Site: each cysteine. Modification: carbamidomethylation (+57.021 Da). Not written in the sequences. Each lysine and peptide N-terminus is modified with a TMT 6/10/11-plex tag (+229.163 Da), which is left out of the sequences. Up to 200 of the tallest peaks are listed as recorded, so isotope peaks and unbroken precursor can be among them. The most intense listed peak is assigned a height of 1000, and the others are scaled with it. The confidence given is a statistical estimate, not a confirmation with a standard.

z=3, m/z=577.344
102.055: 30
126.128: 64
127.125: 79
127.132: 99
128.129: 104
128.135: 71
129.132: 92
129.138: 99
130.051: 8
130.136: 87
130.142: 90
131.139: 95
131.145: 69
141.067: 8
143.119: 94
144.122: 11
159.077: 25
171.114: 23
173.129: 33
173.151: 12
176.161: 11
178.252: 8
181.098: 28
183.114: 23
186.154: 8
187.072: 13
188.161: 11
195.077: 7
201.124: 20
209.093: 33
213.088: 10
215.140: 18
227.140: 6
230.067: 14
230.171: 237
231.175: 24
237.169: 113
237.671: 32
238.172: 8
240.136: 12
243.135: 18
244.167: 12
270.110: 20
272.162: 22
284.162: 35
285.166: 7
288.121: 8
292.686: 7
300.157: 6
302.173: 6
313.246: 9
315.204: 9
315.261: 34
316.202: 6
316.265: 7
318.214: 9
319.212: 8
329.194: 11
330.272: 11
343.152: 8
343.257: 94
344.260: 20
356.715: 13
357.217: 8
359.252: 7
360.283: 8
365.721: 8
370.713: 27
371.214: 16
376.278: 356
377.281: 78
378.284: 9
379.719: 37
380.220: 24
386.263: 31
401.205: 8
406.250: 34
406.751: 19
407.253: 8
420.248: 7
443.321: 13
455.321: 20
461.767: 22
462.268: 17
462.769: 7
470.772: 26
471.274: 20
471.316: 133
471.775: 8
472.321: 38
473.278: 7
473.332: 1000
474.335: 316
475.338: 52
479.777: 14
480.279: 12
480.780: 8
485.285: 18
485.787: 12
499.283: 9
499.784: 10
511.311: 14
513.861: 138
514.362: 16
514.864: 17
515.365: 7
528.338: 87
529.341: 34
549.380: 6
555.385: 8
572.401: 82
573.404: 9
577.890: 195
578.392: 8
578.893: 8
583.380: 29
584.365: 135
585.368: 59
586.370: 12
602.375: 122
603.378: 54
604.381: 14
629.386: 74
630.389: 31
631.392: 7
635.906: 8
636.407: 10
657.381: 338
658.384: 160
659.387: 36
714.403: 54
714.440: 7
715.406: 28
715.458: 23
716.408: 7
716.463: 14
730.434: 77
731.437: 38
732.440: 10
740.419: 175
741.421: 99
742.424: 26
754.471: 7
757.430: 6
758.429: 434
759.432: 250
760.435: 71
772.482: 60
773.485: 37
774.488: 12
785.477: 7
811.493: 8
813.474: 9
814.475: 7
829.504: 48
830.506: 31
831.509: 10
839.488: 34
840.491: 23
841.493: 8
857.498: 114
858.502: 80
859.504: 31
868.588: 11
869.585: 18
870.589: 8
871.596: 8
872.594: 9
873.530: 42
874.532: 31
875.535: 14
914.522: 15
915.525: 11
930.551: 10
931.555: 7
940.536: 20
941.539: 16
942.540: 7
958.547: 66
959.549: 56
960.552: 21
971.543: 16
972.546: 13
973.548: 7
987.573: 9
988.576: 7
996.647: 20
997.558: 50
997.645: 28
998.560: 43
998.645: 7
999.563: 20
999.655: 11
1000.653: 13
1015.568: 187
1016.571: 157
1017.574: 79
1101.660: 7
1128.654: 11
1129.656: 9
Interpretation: LQGETVTGIEPK
Confidence: firm
Also possible: none
Mods: only the fixed ones
Elemental formula: C71[13C]8H134N16[15N]2O24
Monoisotopic mass: 1729.0027 Da
Share of listed intensity explained: 83%
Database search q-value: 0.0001
From protein: NADH-quinone oxidoreductase subunit D (nuoD, Q24UB8)
Precursor neutral mass: 1729.010 Da
Labelled peaks: 102.055: imm(E), 126.128: reporter ion, 127.125: reporter ion, 127.132: reporter ion, 128.129: reporter ion, 128.135: reporter ion, 129.132: reporter ion, 129.138: reporter ion, 130.136: reporter ion, 130.142: reporter ion, 131.139: reporter ion, 131.145: reporter ion, 141.067: internal TG-H2O, 143.119: internal GI-CO, 144.122: internal GI-CO isotope, 159.077: internal TG, 171.114: internal GI, 173.129: internal TV-CO, 183.114: internal TV-H2O, 187.072: internal GE, 201.124: internal TV, 215.140: internal IE-CO, 230.171: cleaved tag, 231.175: cleaved tag isotope, 237.169: y2 2+, 237.671: y2 2+ isotope, 238.172: y2 2+ 2nd isotope, 243.135: internal IE, 270.110: internal GET-H2O, 272.162: internal TGI, 284.162: internal TVT-H2O, 285.166: internal TVT-H2O isotope, 288.121: internal GET, 292.686: y3-H2O 2+, 300.157: internal GIE, 302.173: internal TVT, 315.261: a1, 316.265: a1 isotope, 343.257: b1, 344.260: b1 isotope, 359.252: y1-NH3, 376.278: y1, 377.281: y1 isotope, 378.284: y1 2nd isotope, 401.205: internal TGIE, 443.321: a2, 455.321: y2-H2O, 471.316: b2, 472.321: b2 isotope, 473.332: y2, 474.335: y2 isotope, 475.338: y2 2nd isotope, 511.311: b3-NH3, 528.338: b3, 529.341: b3 isotope, 584.365: y3-H2O, 585.368: y3-H2O isotope, 586.370: y3-H2O 2nd isotope, 602.375: y3, 603.378: y3 isotope, 604.381: y3 2nd isotope, 629.386: a4, 630.389: a4 isotope, 631.392: a4 2nd isotope, 657.381: b4, 658.384: b4 isotope, 659.387: b4 2nd isotope, 715.458: y4, 716.463: y4 isotope, 730.434: a5, 731.437: a5 isotope, 732.440: a5 2nd isotope, 740.419: b5-H2O, 741.421: b5-H2O isotope, 742.424: b5-H2O 2nd isotope, 754.471: y5-H2O, 758.429: b5, 759.432: b5 isotope, 760.435: b5 2nd isotope, 772.482: y5, 773.485: y5 isotope, 774.488: y5 2nd isotope, 829.504: a6, 830.506: a6 isotope, 831.509: a6 2nd isotope, 839.488: b6-H2O, 840.491: b6-H2O isotope, 841.493: b6-H2O 2nd isotope, 857.498: b6, 858.502: b6 isotope, 859.504: b6 2nd isotope, 873.530: y6, 874.532: y6 isotope, 875.535: y6 2nd isotope, 930.551: a7, 931.555: a7 isotope, 940.536: b7-H2O, 941.539: b7-H2O isotope, 942.540: b7-H2O 2nd isotope, 958.547: b7, 959.549: b7 isotope, 960.552: b7 2nd isotope, 987.573: a8, 988.576: a8 isotope, 997.558: b8-H2O, 998.560: b8-H2O isotope, 999.563: b8-H2O 2nd isotope, 1015.568: b8, 1016.571: b8 isotope, 1017.574: b8 2nd isotope, 1128.654: b9, 1129.656: b9 isotope

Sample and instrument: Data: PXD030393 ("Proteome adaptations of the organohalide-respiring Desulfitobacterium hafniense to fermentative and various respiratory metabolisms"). Taxonomy: Desulfitobacterium hafniense DCB-2. Experimental condition: strain: DCB-2; material: cells; extract: OFF-Gel peptide fraction; fraction: 01. Cleavage enzyme: trypsin. Fragment spectra were generated by HCD and measured on Orbitrap Fusion Lumos.